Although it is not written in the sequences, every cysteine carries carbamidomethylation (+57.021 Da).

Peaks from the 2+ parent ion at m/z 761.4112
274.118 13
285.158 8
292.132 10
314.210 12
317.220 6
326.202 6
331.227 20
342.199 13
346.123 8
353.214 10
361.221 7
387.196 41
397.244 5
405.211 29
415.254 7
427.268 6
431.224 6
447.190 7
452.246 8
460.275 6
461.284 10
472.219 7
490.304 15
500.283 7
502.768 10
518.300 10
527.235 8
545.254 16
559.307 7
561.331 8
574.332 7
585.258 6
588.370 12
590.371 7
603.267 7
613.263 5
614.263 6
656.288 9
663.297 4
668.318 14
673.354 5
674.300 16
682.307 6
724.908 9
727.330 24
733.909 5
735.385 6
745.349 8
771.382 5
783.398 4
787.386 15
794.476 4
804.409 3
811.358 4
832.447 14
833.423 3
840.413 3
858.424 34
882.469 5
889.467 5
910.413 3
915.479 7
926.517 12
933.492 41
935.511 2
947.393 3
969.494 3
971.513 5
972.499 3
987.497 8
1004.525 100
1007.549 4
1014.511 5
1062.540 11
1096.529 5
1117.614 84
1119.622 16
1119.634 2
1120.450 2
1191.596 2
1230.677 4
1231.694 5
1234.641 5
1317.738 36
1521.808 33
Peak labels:
460.275: y4
588.370: y5 +K
832.447: y7 +ED
933.492: y8 +T
1004.525: y9 +A
502.768: y9(2+)
1117.614: y10 +L
559.307: y10(2+)
1230.677: y11 +L
1317.738: y12 +S
292.132: b3 +GFS
405.211: b4 +L
518.300: b5 +L
1062.540: b10
1191.596: b11 +E
314.210: y3-NH3
915.479: y8-H2O
987.497: y9-NH3
274.118: b3-H2O
387.196: b4-H2O
500.283: b5-H2O
490.304: a5
346.123: TED internal
Candidate: GFSLLATEDKEALK
Certainty: near certain, 99%
Could also be: n/a
Modifications: none
Molecular formula: C68H112N16O23
Mass error: -0.5 ppm
Matched intensity: 50%
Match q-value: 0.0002
Protein's organism: Homo sapiens
Neutral mass: 1520.808 Da

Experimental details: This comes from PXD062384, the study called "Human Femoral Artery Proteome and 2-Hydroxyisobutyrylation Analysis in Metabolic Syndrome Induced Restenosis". In terms of species, the sample is from Homo sapiens. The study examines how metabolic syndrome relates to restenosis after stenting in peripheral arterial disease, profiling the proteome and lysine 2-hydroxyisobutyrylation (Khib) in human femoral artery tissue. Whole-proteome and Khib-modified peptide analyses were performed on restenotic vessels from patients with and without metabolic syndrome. The proteins underwent trypsin digestion. The peptides were measured on timsTOF Pro. Multiply charged fragments may be listed at their singly charged m/z, since the data were charge-deconvoluted.